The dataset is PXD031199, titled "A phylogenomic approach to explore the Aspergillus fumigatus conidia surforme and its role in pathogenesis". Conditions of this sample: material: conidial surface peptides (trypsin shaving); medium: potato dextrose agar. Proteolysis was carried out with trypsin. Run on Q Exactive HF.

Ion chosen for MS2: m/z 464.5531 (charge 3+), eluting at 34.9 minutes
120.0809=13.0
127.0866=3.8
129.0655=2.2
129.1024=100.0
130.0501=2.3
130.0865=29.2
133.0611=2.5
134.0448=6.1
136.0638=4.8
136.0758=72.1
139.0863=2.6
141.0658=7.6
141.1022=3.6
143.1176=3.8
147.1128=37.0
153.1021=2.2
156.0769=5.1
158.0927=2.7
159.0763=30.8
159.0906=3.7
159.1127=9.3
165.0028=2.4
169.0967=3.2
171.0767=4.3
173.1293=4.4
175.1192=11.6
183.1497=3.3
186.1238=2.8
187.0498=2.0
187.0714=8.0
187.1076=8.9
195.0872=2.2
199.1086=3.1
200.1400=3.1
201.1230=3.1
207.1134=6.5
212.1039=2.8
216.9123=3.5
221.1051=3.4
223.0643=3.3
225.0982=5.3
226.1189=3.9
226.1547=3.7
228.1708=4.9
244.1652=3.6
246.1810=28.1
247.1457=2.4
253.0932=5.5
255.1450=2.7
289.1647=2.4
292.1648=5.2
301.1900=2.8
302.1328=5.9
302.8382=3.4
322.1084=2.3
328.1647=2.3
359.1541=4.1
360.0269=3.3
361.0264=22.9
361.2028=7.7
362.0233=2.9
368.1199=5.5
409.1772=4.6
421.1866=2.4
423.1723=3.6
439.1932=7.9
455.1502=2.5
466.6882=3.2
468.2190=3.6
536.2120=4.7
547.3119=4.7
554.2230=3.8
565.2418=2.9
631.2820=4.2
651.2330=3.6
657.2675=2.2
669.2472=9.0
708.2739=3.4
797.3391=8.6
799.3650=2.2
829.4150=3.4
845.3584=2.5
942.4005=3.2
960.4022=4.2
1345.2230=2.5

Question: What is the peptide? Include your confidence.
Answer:
* DAYKDDHSVDVK - 99%

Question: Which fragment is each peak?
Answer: 147.1128 = y1 +K, 246.1810 = y2 +V, 361.2028 = y3 +D, 547.3119 = y5 +SV, 187.0714 = b2 +DA, 708.2739 = b6, 845.3584 = b7 +H, 423.1723 = b7(2+), 466.6882 = b8(2+) +S, 129.1024 = y1-18, 130.0865 = y1-17, 228.1708 = y2-18, 159.0763 = a2, 302.1328 = internal-SVD, 359.1541 = internal-KDD, 368.1199 = internal-DDH, 439.1932 = internal-DHSV, 455.1502 = internal-DDHS, 136.0758 = imm. Y

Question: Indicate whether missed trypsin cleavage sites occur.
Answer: Missed cleavages: 1; C-terminal to K4.